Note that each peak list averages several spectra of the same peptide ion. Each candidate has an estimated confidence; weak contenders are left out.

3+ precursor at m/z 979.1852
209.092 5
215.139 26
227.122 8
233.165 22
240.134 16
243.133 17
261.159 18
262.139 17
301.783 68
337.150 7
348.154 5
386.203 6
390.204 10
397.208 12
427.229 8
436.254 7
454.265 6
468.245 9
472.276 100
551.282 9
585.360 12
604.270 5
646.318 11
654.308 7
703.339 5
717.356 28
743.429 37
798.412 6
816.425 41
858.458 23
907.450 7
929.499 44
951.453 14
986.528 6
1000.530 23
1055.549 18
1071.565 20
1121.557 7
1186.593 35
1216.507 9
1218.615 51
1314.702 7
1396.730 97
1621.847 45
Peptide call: LFEAGGAAVLGSIQPQPIDAAADGTLPLDK
Certainty: almost certain, 99%
PTMs: none
Share of listed intensity explained: 75%
Bonds covered: 17 of 29
Order not fixed by the main ion series: L1-F2, A4-A7, S12-Q14, P15-Q16, P17-I18, G24-T25, P27-L28, D29-K30
Fragment matches:
m/z 215.14: int. TL
m/z 233.17: a2
m/z 261.16: b2
m/z 262.14: y2
m/z 348.15: int. FEA
m/z 386.20: int. GSIQ
m/z 390.20: b3
m/z 397.21: int. PIDA
m/z 436.25: int. PQPI
m/z 454.27: y4-18
m/z 468.25: int. PIDAA
m/z 472.28: y4
m/z 551.28: int. PQPID
m/z 585.36: y5
m/z 646.32: b7
m/z 717.36: b8
m/z 743.43: y7
m/z 798.41: b9-18
m/z 816.43: b9
m/z 858.46: y8
m/z 929.50: b10
m/z 986.53: b11
m/z 1000.53: y10
m/z 1055.55: b12-18
m/z 1071.57: y11
m/z 1186.59: y12
m/z 1314.70: b14
m/z 1396.73: y14
m/z 1621.85: y16

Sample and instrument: Species sampled: Escherichia coli. Spectra were acquired by HCD fragmentation.